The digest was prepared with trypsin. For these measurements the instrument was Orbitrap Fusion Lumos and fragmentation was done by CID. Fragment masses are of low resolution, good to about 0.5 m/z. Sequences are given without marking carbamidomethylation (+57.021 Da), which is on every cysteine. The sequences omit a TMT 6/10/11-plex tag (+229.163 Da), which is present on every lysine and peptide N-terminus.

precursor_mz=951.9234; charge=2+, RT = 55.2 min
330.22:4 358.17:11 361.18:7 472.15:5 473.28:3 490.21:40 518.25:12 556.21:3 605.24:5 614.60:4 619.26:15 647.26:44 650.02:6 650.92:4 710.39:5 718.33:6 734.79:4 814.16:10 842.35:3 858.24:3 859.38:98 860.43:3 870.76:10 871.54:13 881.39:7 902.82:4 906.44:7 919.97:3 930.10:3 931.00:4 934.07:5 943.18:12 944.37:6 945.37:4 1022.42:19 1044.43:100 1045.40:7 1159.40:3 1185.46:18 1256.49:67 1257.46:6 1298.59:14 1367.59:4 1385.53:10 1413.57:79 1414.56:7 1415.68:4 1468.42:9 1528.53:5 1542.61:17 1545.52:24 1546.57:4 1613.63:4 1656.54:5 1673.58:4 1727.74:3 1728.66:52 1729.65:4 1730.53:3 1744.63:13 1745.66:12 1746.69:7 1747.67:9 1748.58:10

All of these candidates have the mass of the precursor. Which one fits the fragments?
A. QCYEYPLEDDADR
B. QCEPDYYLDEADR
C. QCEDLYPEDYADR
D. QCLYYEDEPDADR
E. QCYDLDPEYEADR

(B)
Looking at matched b and y ions, we get 9 for A, 21 for B, 10 for C, 9 for D and 10 for E.

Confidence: confident
Ions assigned:
* 1044.43 = y8
* 859.38 = b5
* 1413.57 = b9
* 1256.49 = y10
* 1728.66 = b12
* 647.26 = b3
* 490.21 = y4 or a2
* 1545.52 = y12
* 1022.42 = b6
* 1185.46 = b7
* 1542.61 = b10
* 619.26 = a3
* 1298.59 = b8
* 518.25 = b2
* 943.18 = parent-H2O^2+
* 358.17 = b1
* 1385.53 = y11
* 881.39 = y7
* 1045.40 = y8 13C
* 1414.56 = b9 13C
* 361.18 = y3
* 718.33 = y6
* 1257.46 = y10 13C
* 472.15 = y4-H2O
* 1528.53 = y12-NH3
* 605.24 = y5
* 330.22 = a1
* 1367.59 = y11-H2O
* 1546.57 = y12 13C
* 1729.65 = b12 13C
* 1613.63 = b11
* 860.43 = b5 13C
* 842.35 = b5-NH3
* 1159.40 = y9